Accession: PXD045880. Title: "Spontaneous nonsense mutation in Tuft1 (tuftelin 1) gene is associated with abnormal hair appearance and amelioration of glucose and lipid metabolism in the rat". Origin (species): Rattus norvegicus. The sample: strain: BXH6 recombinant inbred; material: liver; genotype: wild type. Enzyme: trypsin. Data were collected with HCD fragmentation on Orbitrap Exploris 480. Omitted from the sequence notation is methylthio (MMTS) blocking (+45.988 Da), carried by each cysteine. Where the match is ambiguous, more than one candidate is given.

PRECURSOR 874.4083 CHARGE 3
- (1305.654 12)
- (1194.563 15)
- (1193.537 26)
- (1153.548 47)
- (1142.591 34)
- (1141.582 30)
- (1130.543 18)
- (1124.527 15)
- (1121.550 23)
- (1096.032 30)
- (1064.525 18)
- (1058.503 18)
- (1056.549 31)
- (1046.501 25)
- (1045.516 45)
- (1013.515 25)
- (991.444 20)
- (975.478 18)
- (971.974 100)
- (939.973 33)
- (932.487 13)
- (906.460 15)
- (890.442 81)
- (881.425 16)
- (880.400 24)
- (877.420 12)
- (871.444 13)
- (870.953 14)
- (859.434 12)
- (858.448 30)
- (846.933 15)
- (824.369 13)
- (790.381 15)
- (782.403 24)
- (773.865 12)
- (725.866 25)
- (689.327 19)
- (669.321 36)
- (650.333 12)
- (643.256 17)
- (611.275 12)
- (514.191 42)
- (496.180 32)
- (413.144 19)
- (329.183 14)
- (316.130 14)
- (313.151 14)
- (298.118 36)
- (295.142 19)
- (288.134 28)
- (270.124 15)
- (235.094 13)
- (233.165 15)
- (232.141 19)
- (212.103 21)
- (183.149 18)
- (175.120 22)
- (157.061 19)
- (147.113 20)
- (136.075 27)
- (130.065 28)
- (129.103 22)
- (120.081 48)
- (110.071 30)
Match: EWDTFYSEILGRPTTVDETM(+15.99)SK
How sure: near certain, 99%
Mods: oxidation on M20; Theoretical neutral mass: 2620.2003 Da; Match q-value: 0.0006; Neutral mass: 2620.203 Da
What each peak is: 120.081: imm(F) | 129.103: y1-18 | 136.075: imm(Y) | 147.113: y1 | 288.134: a2 | 298.118: b2-18 | 316.130: b2 | 413.144: b3-18 | 514.191: b4-18 | 611.275: y5 | 669.321: y12^2 | 725.866: y13^2 | 782.403: y14^2 | 846.933: y15^2 | 858.448: y16-64^2 | 881.425: y16-18^2 | 890.442: y16^2 | 939.973: y17-64^2 | 971.974: y17^2 | 1013.515: y18-64^2 | 1045.516: y18^2 | 1096.032: y19^2 | 1121.550: y20-64^2 | 1124.527: y10 | 1153.548: y20^2